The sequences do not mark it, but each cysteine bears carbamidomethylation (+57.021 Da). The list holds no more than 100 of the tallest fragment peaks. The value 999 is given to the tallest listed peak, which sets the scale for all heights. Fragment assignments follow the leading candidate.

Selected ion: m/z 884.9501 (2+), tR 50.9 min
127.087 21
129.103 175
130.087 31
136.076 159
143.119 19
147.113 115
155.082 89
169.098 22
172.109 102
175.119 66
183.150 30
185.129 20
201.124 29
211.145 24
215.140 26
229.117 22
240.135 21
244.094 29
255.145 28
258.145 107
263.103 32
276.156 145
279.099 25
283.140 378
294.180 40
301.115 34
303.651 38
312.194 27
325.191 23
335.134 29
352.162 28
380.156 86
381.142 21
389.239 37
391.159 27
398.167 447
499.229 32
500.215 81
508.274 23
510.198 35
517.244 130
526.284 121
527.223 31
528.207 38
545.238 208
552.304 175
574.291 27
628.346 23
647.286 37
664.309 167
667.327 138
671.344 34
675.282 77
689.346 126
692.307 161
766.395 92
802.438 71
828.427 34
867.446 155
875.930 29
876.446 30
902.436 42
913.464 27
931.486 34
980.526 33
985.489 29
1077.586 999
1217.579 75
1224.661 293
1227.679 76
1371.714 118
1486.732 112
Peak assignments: 147.113 is y1, 276.156 is y2, 389.239 is y3, 552.304 is y4, 667.327 is y5, 766.395 is y6, 867.446 is y7, 980.526 is y8, 1077.586 is y9, 1224.661 is y10, 1371.714 is y11, 1486.732 is y12, 155.082 is b2, 283.140 is b3, 398.167 is b4, 545.238 is b5, 692.307 is b6, 902.436 is b8, 1217.579 is b11, 129.103 is y1-H2O, 130.087 is y1-NH3, 258.145 is y2-H2O, 380.156 is b4-H2O, 381.142 is b4-NH3, 527.223 is b5-H2O, 528.207 is b5-NH3, 675.282 is b6-NH3, 985.489 is b9-H2O, 127.087 is a2, 255.145 is a3, 517.244 is a5, 664.309 is a6, 875.930 is parent-H2O++, 876.446 is parent-NH3++, 183.150 is internal PL-CO, 201.124 is internal TV, 211.145 is internal PL, 215.140 is internal LT, 244.094 is internal QD, 263.103 is internal DF, 279.099 is internal DY, 294.180 is internal PLT-H2O, 301.115 is internal GQD, 312.194 is internal PLT, 391.159 is internal QDF, 526.284 is internal PLTVD, 689.346 is internal PLTVDY, 136.076 is Y immonium
Interpretation: PGQDFFPLTVDYLEK (tentative, 50%) / PGQDFFPLTVDYIEK (tentative, 50%)

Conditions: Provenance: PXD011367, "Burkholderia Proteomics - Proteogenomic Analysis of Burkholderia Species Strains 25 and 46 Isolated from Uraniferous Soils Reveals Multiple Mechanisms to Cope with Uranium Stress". The sample material stems from Burkholderia sp. H5.7(2011). The sample: strain: SRS-46; genome: SAMN08567954; material: cells; treatment: untreated (no uranium); dose: 0 µM uranium; time: 1 day; medium: 4 M medium with 0.04% yeast extract. Digest: trypsin. Data were collected on Q Exactive.